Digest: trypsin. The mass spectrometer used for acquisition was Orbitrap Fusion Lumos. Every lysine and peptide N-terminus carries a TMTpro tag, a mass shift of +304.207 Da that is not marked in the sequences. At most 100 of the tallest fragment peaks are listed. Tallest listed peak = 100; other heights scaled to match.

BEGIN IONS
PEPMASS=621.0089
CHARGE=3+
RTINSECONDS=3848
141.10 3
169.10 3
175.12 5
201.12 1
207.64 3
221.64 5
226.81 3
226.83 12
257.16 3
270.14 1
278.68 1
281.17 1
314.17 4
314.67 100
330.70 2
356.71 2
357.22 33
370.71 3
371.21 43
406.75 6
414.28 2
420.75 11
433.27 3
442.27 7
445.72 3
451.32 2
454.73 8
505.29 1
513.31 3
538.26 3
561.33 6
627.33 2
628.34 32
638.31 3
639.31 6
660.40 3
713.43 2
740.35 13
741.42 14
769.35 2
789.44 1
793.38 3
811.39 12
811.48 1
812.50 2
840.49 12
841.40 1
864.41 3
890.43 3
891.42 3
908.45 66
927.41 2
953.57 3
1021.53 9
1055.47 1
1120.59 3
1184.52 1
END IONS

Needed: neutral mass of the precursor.
1860.005 Da, calculated as (m/z − 1.00728) × 3.

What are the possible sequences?
HADIVLPATTSFER (0.99)

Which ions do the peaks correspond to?
175.12 y1, 538.26 y4, 639.31 y5, 740.35 y6, 811.39 y7, 908.45 y8, 454.73 y8 2+, 1021.53 y9, 1120.59 y10, 442.27 b1, 221.64 b1 2+, 513.31 b2, 257.16 b2 2+, 628.34 b3, 314.67 b3 2+, 741.42 b4, 371.21 b4 2+, 840.49 b5, 420.75 b5 2+, 953.57 b6, 561.33 b8 2+, 793.38 y7-H2O, 890.43 y8-H2O, 891.42 y8-NH3, 445.72 y8-H2O 2+, 414.28 a1, 713.43 a4, 812.50 a5, 141.10 int. PA-CO, 169.10 int. PA, 270.14 int. PAT

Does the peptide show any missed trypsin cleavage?
None present.

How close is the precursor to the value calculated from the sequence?
The theoretical m/z is 621.0095, which gives an error of -0.9 ppm.

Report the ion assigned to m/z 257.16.
m/z 257.16 = b2 2+; the first 2 residues (HA), charge 2+.

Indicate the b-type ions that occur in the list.
b1, b2, b3, b4, b5, b6 and b8.